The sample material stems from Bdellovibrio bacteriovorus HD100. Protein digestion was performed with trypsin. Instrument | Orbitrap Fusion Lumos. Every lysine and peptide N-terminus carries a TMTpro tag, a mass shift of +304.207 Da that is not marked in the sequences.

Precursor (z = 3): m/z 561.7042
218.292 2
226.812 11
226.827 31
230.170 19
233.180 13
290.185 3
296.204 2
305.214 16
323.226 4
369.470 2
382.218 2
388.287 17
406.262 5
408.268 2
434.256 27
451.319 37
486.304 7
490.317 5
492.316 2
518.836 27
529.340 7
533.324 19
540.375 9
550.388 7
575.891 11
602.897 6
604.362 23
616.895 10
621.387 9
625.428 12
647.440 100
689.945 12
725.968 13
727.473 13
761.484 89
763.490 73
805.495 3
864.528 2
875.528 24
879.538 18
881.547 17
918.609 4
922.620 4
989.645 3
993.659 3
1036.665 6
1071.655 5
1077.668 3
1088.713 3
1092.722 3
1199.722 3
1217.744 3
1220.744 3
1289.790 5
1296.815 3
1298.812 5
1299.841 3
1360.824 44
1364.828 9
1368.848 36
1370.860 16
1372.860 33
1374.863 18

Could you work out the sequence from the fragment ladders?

The precursor's neutral mass is 1682.091 Da, given m/z 561.7042 and charge 3+.

The y ions, taken from the C-terminus, build up from water plus a proton (19.018):
y1 451.319: +432.301 = K(+304.21)
y2 550.388: +99.069 = V
y3 647.440: +97.052 = P
From the last y ion to the whole peptide (MH+): 1035.66 = an open gap

b series read N-terminus first; origin at a proton (1.007):
b1 434.256: +433.249 = E with the terminal +304.21
b2 533.324: +99.068 = V
b3 604.362: +71.038 = A
b4 1036.665: +432.303 = K(+304.21)
From the last b ion up to MH+ less water: 628.42 = an open gap

Record: peptide EVAKPVK, matched; mass 1682.091 Da, calculated.

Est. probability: 99%
What each peak is: {"647.440": "y3", "451.319": "y1", "434.256": "b1", "518.836": "b4++", "604.362": "b3", "533.324": "b2", "305.214": "whole tag", "625.428": "y6++", "575.891": "y5++", "616.895": "b6++", "540.375": "y4++", "550.388": "y2", "1036.665": "b4", "406.262": "a1"}